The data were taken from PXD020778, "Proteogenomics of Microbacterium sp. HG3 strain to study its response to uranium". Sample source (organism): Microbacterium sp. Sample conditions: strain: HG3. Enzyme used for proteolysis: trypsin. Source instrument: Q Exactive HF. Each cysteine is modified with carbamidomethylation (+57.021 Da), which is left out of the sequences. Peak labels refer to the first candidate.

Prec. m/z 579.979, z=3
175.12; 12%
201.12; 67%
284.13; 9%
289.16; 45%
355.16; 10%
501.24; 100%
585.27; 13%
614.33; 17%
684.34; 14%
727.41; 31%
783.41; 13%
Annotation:
175.12,y1
201.12,a2
284.13,internal PAD
289.16,y3
355.16,internal PADA
501.24,y5
585.27,internal PADAVM
614.33,y6
727.41,y7
Peptide call: DLPADAVMVVLLPDGGR
Confidence: 0.90
Alternative assignments: nothing close
Matched intensity: 92%
Neutral mass: 1736.915 Da
Order not shown by the fragments: D1-V10, P13-D14